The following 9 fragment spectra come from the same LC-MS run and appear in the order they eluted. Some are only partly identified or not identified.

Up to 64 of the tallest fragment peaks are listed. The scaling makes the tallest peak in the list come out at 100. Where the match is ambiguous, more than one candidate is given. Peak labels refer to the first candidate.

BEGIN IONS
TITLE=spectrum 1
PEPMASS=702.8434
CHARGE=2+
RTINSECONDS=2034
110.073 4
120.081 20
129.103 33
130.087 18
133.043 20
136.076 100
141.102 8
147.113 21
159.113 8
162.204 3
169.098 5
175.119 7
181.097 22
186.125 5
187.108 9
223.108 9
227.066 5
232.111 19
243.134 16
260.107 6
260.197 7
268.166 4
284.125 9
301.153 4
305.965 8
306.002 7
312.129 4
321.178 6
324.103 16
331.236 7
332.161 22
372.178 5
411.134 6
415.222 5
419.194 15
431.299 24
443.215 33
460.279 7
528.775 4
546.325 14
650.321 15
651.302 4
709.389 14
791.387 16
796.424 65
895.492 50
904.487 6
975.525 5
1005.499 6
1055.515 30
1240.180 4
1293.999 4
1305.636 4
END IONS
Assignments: y1-H2O+ (129.103), y1-NH3+ (130.087), imm. C(cam) (133.043), imm. Y (136.076), y1+ (147.113), a2+ (159.113), b2-H2O+ (169.098), b2+ (187.108), int C(+57.02)V-CO (232.111), int C(+57.02)V (260.107), int DK(+57.02) (301.153), int YC(+57.02) (324.103), b3-H2O+ (332.161), int SYC(+57.02) (411.134), y3+ (431.299), y4+ (546.325), y5+ (709.389), y6+ (796.424), y7+ (895.492), y8+ (1055.515)
Best candidate: VSYC(+57.02)VSYDK(+57.02)VK
Confidence: likely, 75%

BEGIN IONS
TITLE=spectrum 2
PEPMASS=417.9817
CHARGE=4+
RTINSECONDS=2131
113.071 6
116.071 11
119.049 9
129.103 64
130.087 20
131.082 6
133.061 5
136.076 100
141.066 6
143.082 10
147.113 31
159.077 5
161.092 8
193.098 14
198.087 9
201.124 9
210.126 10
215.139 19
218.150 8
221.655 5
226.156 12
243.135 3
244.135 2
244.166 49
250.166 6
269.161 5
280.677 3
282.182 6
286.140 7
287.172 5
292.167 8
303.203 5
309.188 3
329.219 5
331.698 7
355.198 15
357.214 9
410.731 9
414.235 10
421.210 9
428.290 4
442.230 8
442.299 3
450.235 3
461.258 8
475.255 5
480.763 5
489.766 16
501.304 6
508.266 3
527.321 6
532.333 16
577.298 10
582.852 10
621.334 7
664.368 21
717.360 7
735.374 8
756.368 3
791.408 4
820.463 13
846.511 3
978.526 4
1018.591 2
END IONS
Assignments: y1-H2O+ (129.103), y1-NH3+ (130.087), int GT-CO (131.082), imm. Y (136.076), int GT-H2O (141.066), y1+ (147.113), int GT (159.077), y2-H2O+ (226.156), y2+ (244.166), int DLG (286.140), int YK (292.167), a3+ (329.219), y3-H2O+ (355.198), b3+ (357.214), y7++ (410.731), int KDLG (414.235), int YKE (421.210), y8++ (461.258), y9-H2O++ (480.763), y9++ (489.766), y4+ (501.304), b5+ (527.321), y5+ (664.368), y7+ (820.463), y9+ (978.526)
Best candidate: LKDLGYGTGVYKEPK via the M+1 peak
Confidence: near certain, 99%
Chemical formula: C77H122N18O23
Residues the ladder does not order: L1-D3, L4-G5, G9-V10, K12-E13

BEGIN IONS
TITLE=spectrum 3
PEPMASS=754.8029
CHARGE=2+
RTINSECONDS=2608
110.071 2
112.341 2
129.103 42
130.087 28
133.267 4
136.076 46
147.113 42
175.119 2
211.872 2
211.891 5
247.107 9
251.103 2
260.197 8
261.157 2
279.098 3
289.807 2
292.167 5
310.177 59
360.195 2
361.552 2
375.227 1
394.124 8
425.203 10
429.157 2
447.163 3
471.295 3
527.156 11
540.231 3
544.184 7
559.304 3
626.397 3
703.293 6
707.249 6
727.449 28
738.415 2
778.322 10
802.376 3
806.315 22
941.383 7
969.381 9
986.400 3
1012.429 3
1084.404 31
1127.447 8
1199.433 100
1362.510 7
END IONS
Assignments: y1-H2O+ (129.103), y1-NH3+ (130.087), imm. Y (136.076), y1+ (147.113), int DY-CO (251.103), int DY (279.098), y2-H2O+ (292.167), y2+ (310.177), int YDD (394.124), y3+ (425.203), b3+ (429.157), b4-NH3+ (527.156), y4+ (540.231), b4+ (544.184), y5+ (703.293), b5+ (707.249), a6+ (778.322), b6+ (806.315), a7+ (941.383), b7+ (969.381), b8+ (1084.404), b9+ (1199.433), b10+ (1362.510)
Best candidate: C(+39.99)ERDYVYDDYK
Confidence: likely, 70%

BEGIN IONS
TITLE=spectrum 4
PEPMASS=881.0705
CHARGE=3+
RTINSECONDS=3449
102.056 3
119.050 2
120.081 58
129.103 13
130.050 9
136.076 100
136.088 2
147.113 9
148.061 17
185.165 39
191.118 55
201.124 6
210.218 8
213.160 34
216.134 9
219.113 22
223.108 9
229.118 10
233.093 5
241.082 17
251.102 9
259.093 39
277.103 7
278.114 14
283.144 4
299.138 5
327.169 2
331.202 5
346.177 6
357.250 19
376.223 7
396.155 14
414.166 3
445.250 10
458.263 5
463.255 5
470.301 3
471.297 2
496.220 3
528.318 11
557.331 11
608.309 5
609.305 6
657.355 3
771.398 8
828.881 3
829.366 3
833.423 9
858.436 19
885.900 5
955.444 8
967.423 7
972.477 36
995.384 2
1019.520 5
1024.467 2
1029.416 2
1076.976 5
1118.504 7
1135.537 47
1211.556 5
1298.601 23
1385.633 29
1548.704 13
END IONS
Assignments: imm. E (102.056), imm. F (120.081), y1-H2O+ (130.050), imm. Y (136.076), y1+ (148.061), a2+ (191.118), b2+ (219.113), y2-H2O+ (259.093), y2+ (277.103), int EEH (396.155), int SKEI (458.263), int KEIV (470.301), b4+ (496.220), b5+ (609.305), y7+ (833.423), y16-H2O++ (885.900), y9+ (1019.520), b9+ (1118.504), y21++ (1211.556)
Best candidate: AFYNLNEEHEESGTSVSKEIVEE via the M+1 peak
Confidence: very likely, 90%
Chemical formula: C113H170N28O45
Residues the ladder does not order: A1-F2, Y3-N4, N6-H9, E10-T14, S15-V16, S17-V21

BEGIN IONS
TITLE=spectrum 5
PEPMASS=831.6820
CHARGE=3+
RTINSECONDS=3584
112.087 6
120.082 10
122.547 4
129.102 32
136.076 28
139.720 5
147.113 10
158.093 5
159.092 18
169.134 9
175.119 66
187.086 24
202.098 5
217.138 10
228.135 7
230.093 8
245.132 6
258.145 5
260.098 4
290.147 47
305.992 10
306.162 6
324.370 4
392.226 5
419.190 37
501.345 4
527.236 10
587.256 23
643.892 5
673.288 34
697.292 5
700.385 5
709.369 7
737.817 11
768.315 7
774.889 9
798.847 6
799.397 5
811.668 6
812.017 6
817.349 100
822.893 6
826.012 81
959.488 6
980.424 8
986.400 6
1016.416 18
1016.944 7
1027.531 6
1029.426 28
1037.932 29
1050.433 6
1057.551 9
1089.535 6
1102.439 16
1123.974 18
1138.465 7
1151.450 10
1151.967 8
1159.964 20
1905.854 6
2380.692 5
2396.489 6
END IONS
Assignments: -
Best candidate: no confident match

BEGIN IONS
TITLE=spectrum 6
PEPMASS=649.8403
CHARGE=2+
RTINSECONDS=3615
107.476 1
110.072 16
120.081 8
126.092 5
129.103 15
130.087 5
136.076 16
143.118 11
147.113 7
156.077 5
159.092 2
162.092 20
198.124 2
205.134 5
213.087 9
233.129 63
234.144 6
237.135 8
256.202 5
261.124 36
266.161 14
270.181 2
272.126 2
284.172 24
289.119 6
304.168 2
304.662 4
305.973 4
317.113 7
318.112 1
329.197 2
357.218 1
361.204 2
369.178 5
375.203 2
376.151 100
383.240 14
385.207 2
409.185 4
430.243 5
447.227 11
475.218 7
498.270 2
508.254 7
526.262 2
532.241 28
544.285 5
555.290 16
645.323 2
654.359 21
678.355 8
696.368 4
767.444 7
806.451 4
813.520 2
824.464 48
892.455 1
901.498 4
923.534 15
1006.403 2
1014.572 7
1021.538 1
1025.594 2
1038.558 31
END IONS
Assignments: imm. H (110.072), y1-H2O+ (129.103), y1-NH3+ (130.087), imm. Y (136.076), y1+ (147.113), a1+ (162.092), a2+ (233.129), int VH (237.135), b2+ (261.124), y2-H2O+ (266.161), int VGI (270.181), int DVG (272.126), y2+ (284.172), b3+ (376.151), y3+ (383.240), int DVGI (385.207), int GDVH (409.185), a4+ (447.227), b4+ (475.218), y4+ (498.270), b5+ (532.241), y5+ (555.290), b6+ (645.323), y6+ (654.359), y7+ (767.444), y8-H2O+ (806.451), y8+ (824.464), y9+ (923.534), y10-NH3+ (1021.538), y10+ (1038.558)
Best candidate: (+26.02)-YADVGIVGDVHK
Confidence: very likely, 90%
Residues the ladder does not order: Y1-A2

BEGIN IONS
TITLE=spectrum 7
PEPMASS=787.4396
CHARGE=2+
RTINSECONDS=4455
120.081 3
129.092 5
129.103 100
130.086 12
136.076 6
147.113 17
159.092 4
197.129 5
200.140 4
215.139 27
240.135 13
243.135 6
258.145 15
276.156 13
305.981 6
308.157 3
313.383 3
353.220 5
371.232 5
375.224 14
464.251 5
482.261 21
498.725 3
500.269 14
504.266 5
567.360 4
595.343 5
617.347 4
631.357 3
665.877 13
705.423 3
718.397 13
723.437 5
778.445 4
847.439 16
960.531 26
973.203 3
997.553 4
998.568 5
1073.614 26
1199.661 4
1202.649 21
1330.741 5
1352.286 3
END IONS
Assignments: y1-H2O+ (129.103), y1-NH3+ (130.086), y1+ (147.113), a2+ (215.139), b2+ (243.135), y2-H2O+ (258.145), y2+ (276.156), b3-H2O+ (353.220), b3+ (371.232), y3+ (375.224), b4-H2O+ (482.261), b4+ (500.269), y4+ (504.266), b5-H2O+ (595.343), y5+ (617.347), y11++ (665.877), y6+ (718.397), y7+ (847.439), y8+ (960.531), y9+ (1073.614), y10+ (1202.649), y11+ (1330.741)
Best candidate: EIKEIIETLEVEK via the M+1 peak
Confidence: near certain, 99%
Chemical formula: C70H121N15O25
Residues the ladder does not order: E1-I2

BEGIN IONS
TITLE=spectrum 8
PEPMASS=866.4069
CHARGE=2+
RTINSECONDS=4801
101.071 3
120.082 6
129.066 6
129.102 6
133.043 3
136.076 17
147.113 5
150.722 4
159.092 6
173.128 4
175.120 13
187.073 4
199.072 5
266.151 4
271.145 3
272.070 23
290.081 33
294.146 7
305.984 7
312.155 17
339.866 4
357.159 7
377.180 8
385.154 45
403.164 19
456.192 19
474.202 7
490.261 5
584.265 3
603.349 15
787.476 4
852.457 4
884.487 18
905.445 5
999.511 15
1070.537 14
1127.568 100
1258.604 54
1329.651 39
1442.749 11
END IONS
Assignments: int GA-CO (101.071), int GA (129.066), imm. C(cam) (133.043), y1+ (175.120), int AD (187.073), b2-H2O+ (272.070), b2+ (290.081), y3+ (377.180), b3-H2O+ (385.154), b3+ (403.164), b4-H2O+ (456.192), b4+ (474.202), y4+ (490.261), y5+ (603.349), y7+ (787.476), y8+ (884.487), y9+ (999.511), y10+ (1070.537), y11+ (1127.568), y12+ (1258.604), y13+ (1329.651), y14+ (1442.749)
Best candidate: EC(+57.02)LAMGADD(-18.01)AILLSDR
Confidence: very likely, 90%
Chemical formula: C71H118N20O26S2
Residues the ladder does not order: E1-C2, A10-I11, S14-D15

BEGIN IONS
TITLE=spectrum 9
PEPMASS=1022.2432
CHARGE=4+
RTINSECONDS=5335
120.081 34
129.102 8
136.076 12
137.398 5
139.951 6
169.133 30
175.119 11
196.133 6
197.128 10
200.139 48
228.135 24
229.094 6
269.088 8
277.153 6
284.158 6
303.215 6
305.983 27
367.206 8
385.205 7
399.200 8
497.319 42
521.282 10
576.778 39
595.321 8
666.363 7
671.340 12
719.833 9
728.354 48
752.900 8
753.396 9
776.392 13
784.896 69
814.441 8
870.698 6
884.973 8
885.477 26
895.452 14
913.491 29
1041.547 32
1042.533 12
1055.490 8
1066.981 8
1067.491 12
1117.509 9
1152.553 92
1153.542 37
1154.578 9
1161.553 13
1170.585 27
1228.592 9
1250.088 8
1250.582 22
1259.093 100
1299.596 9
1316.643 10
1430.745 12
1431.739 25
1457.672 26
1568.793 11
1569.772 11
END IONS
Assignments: imm. F (120.081), imm. Y (136.076), int PV-CO (169.133), y1+ (175.119), int PV (197.128), a2+ (200.139), b2+ (228.135), int NN (229.094), int PVS (284.158), y2+ (303.215), int GNNL (399.200), b4+ (497.319), b9++ (521.282), y10++ (576.778), y4+ (595.321), y5+ (666.363), b12++ (671.340), b13-NH3++ (719.833), b13++ (728.354), b14-NH3++ (776.392), b14++ (784.896), y8+ (895.452), b8+ (913.491), b9+ (1041.547), y9+ (1055.490), y19++ (1066.981), y19++ 13C (1067.491), y20++ (1117.509), y10+ (1152.553), b10+ (1170.585), y23-H2O++ (1250.088), y23-NH3++ (1250.582), y23++ (1259.093), y11+ (1299.596), y13+ (1457.672), b14+ (1568.793)
Best candidate: NILRPM(+15.99)TAQEGNNLPVSTFNGIEDGTFPC(+57.02)GTAAYEKR via the M+1 peak
Confidence: near certain, 98%
Chemical formula: C175H274N50O59S2
Residues the ladder does not order: N1-I2, L3-R4, P5-A8, G11-N12, P15-S17, F19-D24, G25-T26, G30-A32, Y34-E35

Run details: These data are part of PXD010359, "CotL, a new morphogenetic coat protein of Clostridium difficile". The sample was sourced from Clostridioides difficile 630. Conditions of this sample: strain: 630; material: spores; extract: total spore proteins, urea 8 M. Proteins were digested with trypsin. Note that the data were acquired on Q Exactive HF with HCD fragmentation.